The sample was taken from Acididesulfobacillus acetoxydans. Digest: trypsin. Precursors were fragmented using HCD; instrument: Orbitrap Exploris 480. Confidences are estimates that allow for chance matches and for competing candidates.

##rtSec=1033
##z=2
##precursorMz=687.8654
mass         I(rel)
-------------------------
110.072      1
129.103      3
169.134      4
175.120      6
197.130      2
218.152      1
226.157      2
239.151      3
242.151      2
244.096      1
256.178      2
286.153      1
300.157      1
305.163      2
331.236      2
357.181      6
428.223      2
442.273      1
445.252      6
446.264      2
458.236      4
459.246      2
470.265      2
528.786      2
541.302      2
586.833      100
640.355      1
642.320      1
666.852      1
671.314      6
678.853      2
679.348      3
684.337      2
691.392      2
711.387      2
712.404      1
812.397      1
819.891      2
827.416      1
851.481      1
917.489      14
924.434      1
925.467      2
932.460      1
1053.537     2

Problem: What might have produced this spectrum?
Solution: SDVRPEGALQFR [very high]

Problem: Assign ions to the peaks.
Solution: y1 175.120, internal LQ 242.151, internal VR 256.178, y2-NH3 305.163, b4 458.236, y8^2 459.246, y9-NH3^2 528.786, y10^2 586.833, prec-H2O^2 678.853, prec-NH3^2 679.348, b6 684.337, y6 691.392, b8 812.397, y8 917.489, b9 925.467, b10 1053.537

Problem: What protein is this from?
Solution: Uncharacterized ArCR, COG2043 (DEACI_0882, A0A8S0X3M8), residues 21 to 32.

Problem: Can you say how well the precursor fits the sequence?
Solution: The theoretical m/z is 687.8599, which gives an error of +8.1 ppm.

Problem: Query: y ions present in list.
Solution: y1, y6, y8 and y10.